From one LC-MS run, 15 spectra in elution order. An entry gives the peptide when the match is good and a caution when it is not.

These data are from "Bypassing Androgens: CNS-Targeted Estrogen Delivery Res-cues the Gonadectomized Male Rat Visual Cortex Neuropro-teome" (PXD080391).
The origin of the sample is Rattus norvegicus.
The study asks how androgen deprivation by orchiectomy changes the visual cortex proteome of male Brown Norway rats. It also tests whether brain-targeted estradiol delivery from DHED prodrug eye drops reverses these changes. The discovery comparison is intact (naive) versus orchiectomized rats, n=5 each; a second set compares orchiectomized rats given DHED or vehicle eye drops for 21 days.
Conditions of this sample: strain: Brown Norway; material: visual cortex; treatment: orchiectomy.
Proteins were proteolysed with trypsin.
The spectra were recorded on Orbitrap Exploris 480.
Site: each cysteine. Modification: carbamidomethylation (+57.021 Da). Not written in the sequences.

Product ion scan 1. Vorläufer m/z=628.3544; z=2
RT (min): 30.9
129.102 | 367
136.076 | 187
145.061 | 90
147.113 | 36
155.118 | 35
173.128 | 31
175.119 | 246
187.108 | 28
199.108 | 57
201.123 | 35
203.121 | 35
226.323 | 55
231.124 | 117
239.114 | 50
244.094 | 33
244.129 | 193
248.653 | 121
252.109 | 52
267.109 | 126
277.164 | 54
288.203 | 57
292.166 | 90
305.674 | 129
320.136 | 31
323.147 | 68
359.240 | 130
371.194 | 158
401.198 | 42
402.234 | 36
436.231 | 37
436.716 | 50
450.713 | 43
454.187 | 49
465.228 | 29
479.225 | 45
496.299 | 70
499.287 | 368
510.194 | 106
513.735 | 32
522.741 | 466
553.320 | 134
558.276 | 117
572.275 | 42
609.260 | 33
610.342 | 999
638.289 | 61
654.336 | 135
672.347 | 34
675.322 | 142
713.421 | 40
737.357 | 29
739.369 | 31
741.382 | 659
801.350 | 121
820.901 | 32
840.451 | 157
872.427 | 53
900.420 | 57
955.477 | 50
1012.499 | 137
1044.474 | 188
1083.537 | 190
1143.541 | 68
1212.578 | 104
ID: KAEEATPVAALR (very likely, 90%)
Modified residues: none
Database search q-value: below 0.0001
Ion assignments: y1+ 175.119, y2+ 288.203, y3+ 359.240
Probably co-isolated: SGVYKHEAGDVMGGHAIR [z=3] - b2+ 145.061, b3+ 244.129, y4+ 496.299, y5+ 553.320, y6+ 610.342, b6+ 672.347, y7+ 741.382, y8+ 840.451, b8+ 872.427, y9+ 955.477, y10+ 1012.499, b10+ 1044.474, y11+ 1083.537, b11+ 1143.541, y12+ 1212.578

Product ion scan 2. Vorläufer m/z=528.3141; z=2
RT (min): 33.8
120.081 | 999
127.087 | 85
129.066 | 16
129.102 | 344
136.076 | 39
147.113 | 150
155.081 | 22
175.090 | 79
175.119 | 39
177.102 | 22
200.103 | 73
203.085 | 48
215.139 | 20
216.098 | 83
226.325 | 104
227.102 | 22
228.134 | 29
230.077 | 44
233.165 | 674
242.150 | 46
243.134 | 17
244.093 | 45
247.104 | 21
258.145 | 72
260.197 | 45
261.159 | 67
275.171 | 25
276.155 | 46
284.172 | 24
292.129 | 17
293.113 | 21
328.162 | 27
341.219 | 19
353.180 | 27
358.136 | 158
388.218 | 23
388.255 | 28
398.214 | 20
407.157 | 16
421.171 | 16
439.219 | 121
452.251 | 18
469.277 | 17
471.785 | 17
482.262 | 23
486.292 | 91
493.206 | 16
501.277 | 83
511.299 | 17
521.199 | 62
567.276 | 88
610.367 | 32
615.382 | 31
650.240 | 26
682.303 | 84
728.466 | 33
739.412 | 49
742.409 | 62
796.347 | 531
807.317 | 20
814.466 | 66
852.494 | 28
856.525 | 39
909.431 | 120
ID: AQQIQVLQK (very likely, 90%)
Modified residues: none
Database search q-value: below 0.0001
Source protein: Fibrinogen alpha chain (Fga, P06399)
Ion assignments: y1-H2O+ 129.102, y1+ 147.113, b2+ 200.103, y2-NH3+ 258.145, y2+ 275.171, b3+ 328.162, y3+ 388.255, y5+ 615.382, y6+ 728.466, y7+ 856.525
Probably co-isolated: AMIEVINHK [z=2] - b2+ 203.085, y2+ 284.172, y3+ 398.214, y4+ 511.299, y5+ 610.367, y6+ 739.412, y7+ 852.494

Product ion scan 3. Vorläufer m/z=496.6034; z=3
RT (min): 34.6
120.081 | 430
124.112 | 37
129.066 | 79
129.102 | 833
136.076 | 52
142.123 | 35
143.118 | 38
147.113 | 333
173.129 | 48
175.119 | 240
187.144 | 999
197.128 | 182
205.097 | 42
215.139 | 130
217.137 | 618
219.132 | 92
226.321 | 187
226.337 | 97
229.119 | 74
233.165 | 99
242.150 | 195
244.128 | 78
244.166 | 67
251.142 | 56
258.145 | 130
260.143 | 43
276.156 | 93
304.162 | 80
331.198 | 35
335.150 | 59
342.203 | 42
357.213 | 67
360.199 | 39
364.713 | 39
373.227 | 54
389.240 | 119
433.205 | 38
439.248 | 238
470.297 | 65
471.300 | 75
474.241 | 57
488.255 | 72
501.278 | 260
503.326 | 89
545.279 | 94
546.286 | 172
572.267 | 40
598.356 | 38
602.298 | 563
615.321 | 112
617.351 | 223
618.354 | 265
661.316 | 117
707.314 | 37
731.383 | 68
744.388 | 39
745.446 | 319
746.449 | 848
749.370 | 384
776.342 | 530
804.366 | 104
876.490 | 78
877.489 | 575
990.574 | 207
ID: IDKAVAFQNPQTR (very likely, 90%)
Modified residues: none
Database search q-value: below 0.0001
Source protein: Cytochrome b-c1 complex subunit 2, mitochondrial (Uqcrc2, P32551)
Ion assignments: imm F 120.081, y1+ 175.119, b2+ 229.119, y4++ 251.142, b3+ 357.213, y4+ 501.278, b6+ 598.356, y5+ 615.321
Probably co-isolated: IMKDILEK [z=2] - y1+ 147.113, y2+ 276.156, b3+ 373.227, y3+ 389.240, b4+ 488.255, y5+ 617.351, y6+ 745.446, y7+ 876.490

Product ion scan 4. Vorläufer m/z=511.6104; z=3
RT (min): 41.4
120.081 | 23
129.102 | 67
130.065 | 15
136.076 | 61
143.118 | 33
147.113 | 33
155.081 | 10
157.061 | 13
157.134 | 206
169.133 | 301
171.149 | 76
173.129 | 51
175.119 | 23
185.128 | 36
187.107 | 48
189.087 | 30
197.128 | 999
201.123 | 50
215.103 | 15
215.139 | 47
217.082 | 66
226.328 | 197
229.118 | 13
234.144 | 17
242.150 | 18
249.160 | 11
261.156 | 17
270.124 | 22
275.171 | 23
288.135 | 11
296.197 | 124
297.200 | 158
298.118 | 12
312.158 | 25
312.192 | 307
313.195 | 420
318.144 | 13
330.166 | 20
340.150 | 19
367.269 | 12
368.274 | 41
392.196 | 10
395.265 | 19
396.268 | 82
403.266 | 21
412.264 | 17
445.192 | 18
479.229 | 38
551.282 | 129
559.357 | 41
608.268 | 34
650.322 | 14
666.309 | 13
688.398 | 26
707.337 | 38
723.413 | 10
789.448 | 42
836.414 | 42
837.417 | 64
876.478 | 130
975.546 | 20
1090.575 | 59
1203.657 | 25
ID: LSEIDVSTEGVKGAK (very likely, 90%)
Modified residues: none
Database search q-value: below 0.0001
Source protein: EF-hand domain-containing protein D2 (Efhd2, Q4FZY0)
Ion assignments: y1-H2O+ 129.102, y1+ 147.113, a2+ 173.129, b2+ 201.123, y3+ 275.171, b3-H2O+ 312.158, b3+ 330.166, y4+ 403.266, y6+ 559.357, y7+ 688.398, y8+ 789.448, y9+ 876.478, y10+ 975.546, y11+ 1090.575, y12+ 1203.657
Probably co-isolated: AIGIDPGYSK [z=2] - b2+ 185.128, y2+ 234.144, b3+ 242.150, y5+ 551.282, y6+ 666.309, y8+ 836.414

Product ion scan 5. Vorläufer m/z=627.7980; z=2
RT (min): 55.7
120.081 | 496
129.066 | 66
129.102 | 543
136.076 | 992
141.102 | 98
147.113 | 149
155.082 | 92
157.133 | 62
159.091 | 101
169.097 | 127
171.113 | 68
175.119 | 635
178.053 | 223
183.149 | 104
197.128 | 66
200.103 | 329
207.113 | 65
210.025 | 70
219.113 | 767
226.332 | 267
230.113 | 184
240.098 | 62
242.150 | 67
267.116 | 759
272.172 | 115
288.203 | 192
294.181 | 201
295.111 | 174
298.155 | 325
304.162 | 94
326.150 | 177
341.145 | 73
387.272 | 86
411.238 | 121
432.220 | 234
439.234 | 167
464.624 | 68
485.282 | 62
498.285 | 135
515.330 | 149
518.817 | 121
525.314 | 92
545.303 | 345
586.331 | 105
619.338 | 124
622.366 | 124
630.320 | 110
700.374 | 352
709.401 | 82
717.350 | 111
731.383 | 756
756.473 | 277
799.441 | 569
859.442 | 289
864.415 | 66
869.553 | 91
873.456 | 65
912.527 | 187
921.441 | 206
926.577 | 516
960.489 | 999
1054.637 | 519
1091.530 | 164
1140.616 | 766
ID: YMTQWIQER (near certain, 99%)
Modified residues: none
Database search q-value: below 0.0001
Source protein: Glycerophosphocholine cholinephosphodiesterase ENPP6 (Enpp6, B0BND0)
Ion assignments: imm Y 136.076, imm W 159.091, y1+ 175.119, a2+ 267.116, b2+ 295.111, y2+ 304.162, y3+ 432.220, y4+ 545.303, y5+ 731.383, y6+ 859.442, y7+ 960.489, y8+ 1091.530
Probably co-isolated: AQQGLQLQVLR [z=2] - b2+ 200.103, y2+ 288.203, y3+ 387.272, y4+ 515.330, y6+ 756.473, y7+ 869.553, y8+ 926.577, y9+ 1054.637

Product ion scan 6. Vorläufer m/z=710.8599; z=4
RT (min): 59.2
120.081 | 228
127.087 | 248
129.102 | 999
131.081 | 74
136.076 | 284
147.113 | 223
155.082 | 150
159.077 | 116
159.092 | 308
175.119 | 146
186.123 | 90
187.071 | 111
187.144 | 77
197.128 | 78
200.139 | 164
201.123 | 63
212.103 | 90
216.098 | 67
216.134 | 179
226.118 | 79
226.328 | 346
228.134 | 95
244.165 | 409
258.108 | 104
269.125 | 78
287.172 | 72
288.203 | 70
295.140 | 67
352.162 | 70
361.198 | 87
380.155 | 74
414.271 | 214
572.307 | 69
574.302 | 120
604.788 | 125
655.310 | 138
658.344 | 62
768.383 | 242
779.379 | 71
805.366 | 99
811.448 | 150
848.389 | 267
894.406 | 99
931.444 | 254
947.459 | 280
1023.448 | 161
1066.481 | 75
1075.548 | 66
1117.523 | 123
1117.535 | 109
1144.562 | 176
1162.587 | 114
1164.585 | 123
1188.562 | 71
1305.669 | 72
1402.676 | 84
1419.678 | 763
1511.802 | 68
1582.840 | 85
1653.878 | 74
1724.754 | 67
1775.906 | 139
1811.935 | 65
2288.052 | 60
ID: VSKDEVQNEGTAAEADSPLKEDGLLPK (very likely, 90%)
Modified residues: none
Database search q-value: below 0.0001
Source protein: Cell cycle and apoptosis regulator 2 (Ccar2, F1LM55)
Ion assignments: y1-H2O+ 129.102, y1+ 147.113, y2+ 244.165, b6+ 658.344, y14+ 1511.802, y15+ 1582.840, y16+ 1653.878, y18+ 1811.935

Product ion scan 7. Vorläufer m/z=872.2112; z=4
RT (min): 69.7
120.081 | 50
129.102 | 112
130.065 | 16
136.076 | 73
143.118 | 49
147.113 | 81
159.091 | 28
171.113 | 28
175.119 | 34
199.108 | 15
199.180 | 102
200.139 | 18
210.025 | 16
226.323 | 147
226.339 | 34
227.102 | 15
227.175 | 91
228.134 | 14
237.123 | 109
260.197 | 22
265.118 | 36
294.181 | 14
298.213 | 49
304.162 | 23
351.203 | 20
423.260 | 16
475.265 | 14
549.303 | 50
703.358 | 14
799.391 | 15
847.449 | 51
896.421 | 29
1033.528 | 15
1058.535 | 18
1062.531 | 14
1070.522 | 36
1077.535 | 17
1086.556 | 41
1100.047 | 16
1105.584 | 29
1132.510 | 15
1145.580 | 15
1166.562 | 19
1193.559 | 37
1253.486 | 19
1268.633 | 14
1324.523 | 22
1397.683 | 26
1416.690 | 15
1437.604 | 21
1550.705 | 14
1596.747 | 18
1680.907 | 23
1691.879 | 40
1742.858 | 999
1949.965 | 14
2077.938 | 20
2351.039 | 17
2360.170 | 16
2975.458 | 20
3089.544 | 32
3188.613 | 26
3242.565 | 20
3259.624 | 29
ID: LLAVNNTNLQDVRHEEAVASLKNTSDMVYLK (very likely, 90%)
Modified residues: none
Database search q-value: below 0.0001
Source protein: Disks large homolog 3 (Dlg3, Q62936)
Ion assignments: y1-H2O+ 129.102, imm Y 136.076, y1+ 147.113, a2+ 199.180, b2+ 227.175, y2+ 260.197, b3+ 298.213, y3+ 423.260, y9+ 1070.522, y20++ 1145.580, y26+ 2975.458, y27+ 3089.544, y28+ 3188.613, y29-NH3+ 3242.565, y29+ 3259.624

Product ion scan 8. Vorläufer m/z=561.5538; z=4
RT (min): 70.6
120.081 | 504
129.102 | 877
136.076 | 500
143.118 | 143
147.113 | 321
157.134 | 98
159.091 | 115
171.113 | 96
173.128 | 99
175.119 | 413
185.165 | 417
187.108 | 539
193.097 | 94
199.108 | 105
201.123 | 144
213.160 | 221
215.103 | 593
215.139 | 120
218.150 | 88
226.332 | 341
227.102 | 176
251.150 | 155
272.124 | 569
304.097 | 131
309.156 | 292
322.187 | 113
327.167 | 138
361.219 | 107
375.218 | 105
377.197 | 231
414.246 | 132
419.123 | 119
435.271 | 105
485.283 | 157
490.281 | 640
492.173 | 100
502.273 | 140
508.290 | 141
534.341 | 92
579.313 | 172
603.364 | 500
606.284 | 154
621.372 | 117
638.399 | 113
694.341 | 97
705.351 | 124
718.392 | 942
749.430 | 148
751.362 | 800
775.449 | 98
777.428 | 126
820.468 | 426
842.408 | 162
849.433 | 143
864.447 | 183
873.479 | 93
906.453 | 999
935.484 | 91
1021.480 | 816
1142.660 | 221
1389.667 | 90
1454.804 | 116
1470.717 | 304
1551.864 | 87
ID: MQLKPM(ox)EINPEMLNKVLAK (toss-up, 40%); alternatively M(ox)QLKPMEINPEMLNKVLAK (long shot, 15%)
Ion assignments (best match): y1-H2O+ 129.102, y1+ 147.113, y2-NH3+ 201.123, y2+ 218.150, b4++ 251.150, y10+ 1142.660
Probably co-isolated: LHALVVGPGLGRDDLLLNNVR [z=4] - y1+ 175.119, b3+ 322.187, b4+ 435.271, y4+ 502.273, b5+ 534.341, y13+ 1454.804, y14+ 1551.864

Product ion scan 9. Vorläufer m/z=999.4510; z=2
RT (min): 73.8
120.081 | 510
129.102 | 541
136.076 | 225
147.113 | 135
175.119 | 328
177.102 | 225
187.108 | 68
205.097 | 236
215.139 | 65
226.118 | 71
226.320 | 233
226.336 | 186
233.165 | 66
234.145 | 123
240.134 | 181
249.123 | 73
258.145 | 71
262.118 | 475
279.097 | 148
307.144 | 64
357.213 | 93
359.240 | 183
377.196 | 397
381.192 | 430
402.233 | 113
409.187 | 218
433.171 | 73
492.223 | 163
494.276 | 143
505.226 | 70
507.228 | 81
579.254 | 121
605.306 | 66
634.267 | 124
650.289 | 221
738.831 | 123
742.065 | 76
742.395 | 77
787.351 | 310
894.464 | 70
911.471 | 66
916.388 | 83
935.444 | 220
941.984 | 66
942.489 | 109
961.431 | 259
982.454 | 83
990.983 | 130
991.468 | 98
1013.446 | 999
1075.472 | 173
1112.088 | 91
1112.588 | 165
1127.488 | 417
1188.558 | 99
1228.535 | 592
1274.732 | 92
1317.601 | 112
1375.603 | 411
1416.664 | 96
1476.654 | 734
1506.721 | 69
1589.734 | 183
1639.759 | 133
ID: YDATMVEINPMVEDADGK (very likely, 90%)
Modified residues: none
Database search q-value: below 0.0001
Ion assignments: y1-H2O+ 129.102, imm Y 136.076, y1+ 147.113, y2-NH3+ 187.108, b2+ 279.097, b4-H2O+ 433.171, y5+ 505.226, y6+ 634.267, y9+ 961.431, y10+ 1075.472, y11+ 1188.558, y12+ 1317.601, y13+ 1416.664

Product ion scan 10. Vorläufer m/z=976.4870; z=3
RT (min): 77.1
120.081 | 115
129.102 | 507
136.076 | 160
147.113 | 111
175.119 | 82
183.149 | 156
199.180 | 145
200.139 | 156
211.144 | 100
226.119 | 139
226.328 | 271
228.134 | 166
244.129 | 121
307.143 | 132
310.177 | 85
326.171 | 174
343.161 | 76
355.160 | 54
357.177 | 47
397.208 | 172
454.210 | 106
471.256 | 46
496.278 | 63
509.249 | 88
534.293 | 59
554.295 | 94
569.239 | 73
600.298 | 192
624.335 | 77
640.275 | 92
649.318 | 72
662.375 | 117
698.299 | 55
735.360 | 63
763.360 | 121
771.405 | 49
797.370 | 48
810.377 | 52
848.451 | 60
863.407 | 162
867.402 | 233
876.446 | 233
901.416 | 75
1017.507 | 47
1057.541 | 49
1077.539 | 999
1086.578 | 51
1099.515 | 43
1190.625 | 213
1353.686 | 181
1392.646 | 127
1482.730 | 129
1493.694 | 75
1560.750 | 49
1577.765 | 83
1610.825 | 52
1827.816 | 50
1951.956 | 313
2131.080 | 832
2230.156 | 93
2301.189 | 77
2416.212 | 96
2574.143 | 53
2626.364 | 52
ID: DGEPIDAVPLTELPASSSGSVQDSRPFR (very likely, 90%)
Modified residues: none
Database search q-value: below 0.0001
Source protein: Immunoglobulin superfamily member 21 (Igsf21, M0RAS4)
Ion assignments: imm F 120.081, y1+ 175.119, GSV-H2O internal 226.119, GSV internal 244.129, PID internal 326.171, GEPI internal 397.208, PIDAV internal 496.278, y5+ 662.375, b7+ 698.299, b8+ 797.370, y19++ 1017.507, y20-NH3++ 1057.541, y13-NH3+ 1392.646, y15-NH3+ 1560.750, y15+ 1577.765, y20+ 2131.080, y21+ 2230.156, y22+ 2301.189, y23+ 2416.212, y25+ 2626.364
Probably co-isolated: NLDKEYLPIGGLADFCK [z=2] - y1+ 147.113, b2+ 228.134, y2+ 307.143, b3+ 343.161, y3+ 454.210, b4+ 471.256, y4+ 569.239, b5+ 600.298, y5+ 640.275, b6+ 763.360, y7+ 810.377, y8+ 867.402, b7+ 876.446, y10+ 1077.539, b9+ 1086.578, y11+ 1190.625, y12+ 1353.686, y13+ 1482.730, y14+ 1610.825

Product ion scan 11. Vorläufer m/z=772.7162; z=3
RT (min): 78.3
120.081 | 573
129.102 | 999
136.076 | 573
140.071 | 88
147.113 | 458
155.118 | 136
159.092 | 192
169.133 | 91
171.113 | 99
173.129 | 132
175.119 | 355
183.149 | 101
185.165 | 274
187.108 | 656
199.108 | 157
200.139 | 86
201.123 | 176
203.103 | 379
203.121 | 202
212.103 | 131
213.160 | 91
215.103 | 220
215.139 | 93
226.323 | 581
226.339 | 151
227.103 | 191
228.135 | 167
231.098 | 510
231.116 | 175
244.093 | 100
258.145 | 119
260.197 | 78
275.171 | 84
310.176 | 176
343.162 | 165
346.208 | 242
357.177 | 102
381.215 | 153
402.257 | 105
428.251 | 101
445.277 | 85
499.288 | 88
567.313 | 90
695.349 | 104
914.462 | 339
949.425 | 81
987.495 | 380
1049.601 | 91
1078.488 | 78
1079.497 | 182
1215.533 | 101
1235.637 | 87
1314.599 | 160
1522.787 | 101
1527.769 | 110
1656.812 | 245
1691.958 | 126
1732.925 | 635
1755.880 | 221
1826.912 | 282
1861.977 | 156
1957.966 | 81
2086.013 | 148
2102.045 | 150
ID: DVQFAVEQVLQEEHFDARR (very likely, 90%)
Modified residues: none
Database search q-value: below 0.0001
Source protein: Acylamino-acid-releasing enzyme (Apeh, P13676)
Ion assignments: imm F 120.081, y1+ 175.119, a2+ 187.108, b2+ 215.103, b3+ 343.162, VEQ internal 357.177, y3+ 402.257, y16++ 987.495, y12+ 1527.769, y13+ 1656.812, y14+ 1755.880, y15+ 1826.912, y17+ 2102.045

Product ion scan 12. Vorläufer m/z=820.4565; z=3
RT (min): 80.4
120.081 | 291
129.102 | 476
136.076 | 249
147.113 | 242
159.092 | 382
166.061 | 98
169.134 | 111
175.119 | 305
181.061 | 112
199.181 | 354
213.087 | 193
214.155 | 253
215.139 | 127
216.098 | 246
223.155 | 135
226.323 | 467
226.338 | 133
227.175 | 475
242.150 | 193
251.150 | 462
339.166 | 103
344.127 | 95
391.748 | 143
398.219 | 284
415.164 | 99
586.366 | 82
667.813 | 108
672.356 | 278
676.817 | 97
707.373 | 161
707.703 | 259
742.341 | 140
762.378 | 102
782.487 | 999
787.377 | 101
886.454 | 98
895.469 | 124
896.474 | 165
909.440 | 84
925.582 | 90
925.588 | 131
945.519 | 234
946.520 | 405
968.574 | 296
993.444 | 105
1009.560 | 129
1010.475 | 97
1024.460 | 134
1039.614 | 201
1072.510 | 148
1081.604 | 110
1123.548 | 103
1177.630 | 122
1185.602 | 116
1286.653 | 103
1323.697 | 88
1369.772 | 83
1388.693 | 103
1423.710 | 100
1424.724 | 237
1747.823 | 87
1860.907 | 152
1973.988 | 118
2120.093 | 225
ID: LLLPGWCHLTVEDGPREILIK (very likely, 90%)
Modified residues: only the fixed ones
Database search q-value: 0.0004
Source protein: Neurochondrin (Ncdn, O35095)
Ion assignments: y1-H2O+ 129.102, y1+ 147.113, imm W 159.092, a2+ 199.181, b2+ 227.175, y18+++ 707.373, y18+++ 13C 707.703, y8+ 925.582, y12+ 1369.772, b17+ 1973.988, y18+ 2120.093

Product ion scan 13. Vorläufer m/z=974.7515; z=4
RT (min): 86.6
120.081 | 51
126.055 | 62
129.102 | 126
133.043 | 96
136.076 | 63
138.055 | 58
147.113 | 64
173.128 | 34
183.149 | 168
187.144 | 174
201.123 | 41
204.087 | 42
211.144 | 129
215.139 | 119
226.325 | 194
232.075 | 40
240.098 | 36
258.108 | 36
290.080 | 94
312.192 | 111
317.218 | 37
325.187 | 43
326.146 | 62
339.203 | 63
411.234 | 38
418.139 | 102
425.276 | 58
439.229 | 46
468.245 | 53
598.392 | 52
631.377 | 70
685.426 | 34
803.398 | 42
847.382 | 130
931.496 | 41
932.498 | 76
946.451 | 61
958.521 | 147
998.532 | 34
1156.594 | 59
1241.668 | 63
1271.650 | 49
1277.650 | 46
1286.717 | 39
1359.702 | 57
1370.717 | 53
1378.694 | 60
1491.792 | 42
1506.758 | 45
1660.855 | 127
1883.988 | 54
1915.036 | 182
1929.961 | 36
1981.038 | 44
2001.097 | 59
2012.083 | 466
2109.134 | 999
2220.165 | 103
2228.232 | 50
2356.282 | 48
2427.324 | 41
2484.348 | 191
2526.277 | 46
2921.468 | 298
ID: TLPIPLQETYDVCEQPPPLNVLTPYRDDGKEGLK (very likely, 90%)
Modified residues: only the fixed ones
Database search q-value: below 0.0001
Source protein: Actin-binding protein WASF1 (Wasf1, Q5BJU7)
Ion assignments: y1-H2O+ 129.102, imm C(cam) 133.043, imm Y 136.076, y1+ 147.113, LP-CO internal 183.149, a2+ 187.144, LP internal 211.144, b2+ 215.139, QE-H2O internal 240.098, QE internal 258.108, CE internal 290.080, b3+ 312.192, y3+ 317.218, PLN internal 325.187, PLQ internal 339.203, CEQ internal 418.139, b4+ 425.276, PLQE internal 468.245, y6+ 631.377, b11+ 1271.650, y11+ 1277.650, b12+ 1370.717, y12+ 1378.694, y13+ 1491.792, y17+ 1915.036, y18+ 2012.083, y19+ 2109.134, y20-NH3+ 2220.165, y22+ 2526.277

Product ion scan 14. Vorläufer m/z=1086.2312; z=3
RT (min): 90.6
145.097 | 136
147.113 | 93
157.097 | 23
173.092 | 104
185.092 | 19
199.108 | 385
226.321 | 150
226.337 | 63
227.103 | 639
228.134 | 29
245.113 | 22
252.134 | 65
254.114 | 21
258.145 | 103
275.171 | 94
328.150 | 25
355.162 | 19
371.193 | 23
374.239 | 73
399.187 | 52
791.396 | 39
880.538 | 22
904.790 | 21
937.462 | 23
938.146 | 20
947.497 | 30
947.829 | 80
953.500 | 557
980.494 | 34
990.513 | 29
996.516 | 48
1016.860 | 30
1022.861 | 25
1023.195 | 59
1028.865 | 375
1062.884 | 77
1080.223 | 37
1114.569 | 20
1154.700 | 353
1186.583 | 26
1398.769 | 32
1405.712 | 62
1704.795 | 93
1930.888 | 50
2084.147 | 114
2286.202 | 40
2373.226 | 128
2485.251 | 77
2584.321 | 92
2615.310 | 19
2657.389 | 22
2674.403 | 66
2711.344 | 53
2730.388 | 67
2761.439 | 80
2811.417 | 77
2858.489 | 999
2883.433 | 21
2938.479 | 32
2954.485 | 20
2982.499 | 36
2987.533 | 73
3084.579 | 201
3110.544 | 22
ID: ATPEPSSTLSSDTVSRLEEDVRNLNAIVQK (very likely, 90%)
Modified residues: none
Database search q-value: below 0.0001
Source protein: Coronin-1A (Coro1a, Q91ZN1)
Ion assignments: a2+ 145.097, y1+ 147.113, PS-CO internal 157.097, b2+ 173.092, PS internal 185.092, TP internal 199.108, PE internal 227.103, NL internal 228.134, b3-H2O+ 252.134, y2-NH3+ 258.145, y2+ 275.171, TPE internal 328.150, a4+ 371.193, y3+ 374.239, b4+ 399.187, y27+++ 996.516, y28+++ 1028.865, parent-H2O+++ 1080.223, y10+ 1154.700, y12+ 1398.769, y18+ 2084.147, y20+ 2286.202, y21+ 2373.226, y24-NH3+ 2657.389, y24+ 2674.403, y25+ 2761.439, y26+ 2858.489, b27+ 2883.433, b28+ 2982.499, y27+ 2987.533, y28+ 3084.579, b29+ 3110.544

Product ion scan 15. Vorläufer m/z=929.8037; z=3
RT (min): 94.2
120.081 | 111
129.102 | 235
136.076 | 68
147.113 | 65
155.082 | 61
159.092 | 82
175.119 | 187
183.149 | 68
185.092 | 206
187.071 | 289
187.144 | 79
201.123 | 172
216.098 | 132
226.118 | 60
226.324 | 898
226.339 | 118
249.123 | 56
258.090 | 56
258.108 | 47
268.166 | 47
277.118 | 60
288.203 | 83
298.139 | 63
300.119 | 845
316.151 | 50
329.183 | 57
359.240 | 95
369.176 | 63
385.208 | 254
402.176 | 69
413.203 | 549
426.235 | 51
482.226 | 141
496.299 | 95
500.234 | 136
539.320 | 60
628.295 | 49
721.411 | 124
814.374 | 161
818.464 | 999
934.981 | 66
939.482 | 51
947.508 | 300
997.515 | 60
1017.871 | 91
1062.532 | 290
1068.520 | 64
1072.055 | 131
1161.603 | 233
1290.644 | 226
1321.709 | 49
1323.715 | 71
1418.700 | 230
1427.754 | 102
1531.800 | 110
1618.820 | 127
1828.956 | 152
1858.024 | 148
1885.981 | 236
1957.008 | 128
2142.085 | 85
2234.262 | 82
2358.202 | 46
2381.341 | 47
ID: EFSPCAQAAFQKVVAGVASALAHKYH (toss-up, 60%)
Ion assignments: imm F 120.081, imm Y 136.076, a2+ 249.123, b2+ 277.118, y9+ 997.515, y13+ 1323.715